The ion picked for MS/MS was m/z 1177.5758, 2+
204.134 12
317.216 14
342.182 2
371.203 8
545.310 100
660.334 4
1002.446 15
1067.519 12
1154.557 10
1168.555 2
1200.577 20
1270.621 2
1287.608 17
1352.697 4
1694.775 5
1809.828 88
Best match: RVDSGVSEGDVVSPFYDPMLGK (prob. 90%)
Mods: none
Chemical formula: C103H160N26O35S
Calculated mass: 2353.1260 Da
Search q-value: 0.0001
Species: Pseudomonas putida
Order taken from the database: R1-D3, S4-D10, P14-Y16, P18-M19, G21-K22
Marked peaks:
mz,ion
545.310,y5
1809.828,b17
1200.577,b12
1287.608,b13
1002.446,b10
317.216,y3
1067.519,y9
204.134,y2
1154.557,y10
371.203,b3
1694.775,b16
1352.697,y12
660.334,y6
342.182,internal PML
1168.555,p-H2O(2+)

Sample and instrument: The sample was prepared from Pseudomonas putida KT2440. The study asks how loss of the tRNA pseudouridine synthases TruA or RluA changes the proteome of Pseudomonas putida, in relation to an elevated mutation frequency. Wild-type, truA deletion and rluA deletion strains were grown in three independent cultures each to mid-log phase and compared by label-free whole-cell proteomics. Experimental condition: strain: PaW85 (KT2440 isogenic); material: whole cells; genotype: truA deletion; medium: M9 glucose + casamino acids; time: mid-log phase. Enzymatic digestion was performed using trypsin. These spectra were measured on LTQ Orbitrap XL.